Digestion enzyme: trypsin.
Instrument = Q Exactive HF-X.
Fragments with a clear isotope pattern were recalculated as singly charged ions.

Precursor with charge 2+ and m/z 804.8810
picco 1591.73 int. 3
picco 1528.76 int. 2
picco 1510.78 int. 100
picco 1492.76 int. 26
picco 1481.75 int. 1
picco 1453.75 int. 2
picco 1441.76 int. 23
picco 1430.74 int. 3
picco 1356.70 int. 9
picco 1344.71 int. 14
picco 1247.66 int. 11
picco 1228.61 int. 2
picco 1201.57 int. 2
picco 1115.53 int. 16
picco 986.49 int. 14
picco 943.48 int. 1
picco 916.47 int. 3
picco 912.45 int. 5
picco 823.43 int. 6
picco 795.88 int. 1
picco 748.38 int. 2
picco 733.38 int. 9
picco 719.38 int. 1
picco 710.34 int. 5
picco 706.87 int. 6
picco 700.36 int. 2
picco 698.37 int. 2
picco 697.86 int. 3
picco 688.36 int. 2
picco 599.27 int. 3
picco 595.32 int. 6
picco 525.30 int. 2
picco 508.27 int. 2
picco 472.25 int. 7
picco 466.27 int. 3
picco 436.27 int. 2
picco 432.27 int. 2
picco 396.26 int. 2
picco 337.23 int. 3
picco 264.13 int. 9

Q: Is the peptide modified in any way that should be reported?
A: Yes, the peptide bears phosphorylation on S1, a SILAC label on K4 and a heavy SILAC label on R13.

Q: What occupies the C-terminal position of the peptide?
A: Arginine, symbol R.

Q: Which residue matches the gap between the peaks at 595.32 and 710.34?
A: The gap equals 115.02 and corresponds to aspartate (D), which has a residue mass of 115.03.

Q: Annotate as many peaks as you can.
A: 1441.76 [y12]; 1115.53 [y9]; 986.49 [y8]; 1344.71 [y11]; 1247.66 [y10]; 264.13 [b3-H3PO4]; 595.32 [y5]; 823.43 [y7]; 710.34 [y6]; 337.23 [y3]; 466.27 [y4]; 916.47 [b8-H3PO4]; 396.26 [b4-H3PO4]; 688.36 [b6-H3PO4]; 525.30 [b5-H3PO4]; 795.88 [prec-H2O++]

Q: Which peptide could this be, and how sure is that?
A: S[+79.9663]PPK[+4.0251]EYIDEEGVR[+6.0201]
Estimated confidence: 99%

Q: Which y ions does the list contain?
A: y3, y4, y5, y6, y7, y8, y9, y10, y11 and y12.

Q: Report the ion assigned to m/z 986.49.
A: The ion at m/z 986.49 is y8, corresponding to the last 8 residues (YIDEEGVR), charge 1+.

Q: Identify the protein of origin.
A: Histone deacetylase complex subunit SAP130 (SAP130, Q9H0E3), residues 875 to 887.

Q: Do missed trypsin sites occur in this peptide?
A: Missed sites: 0.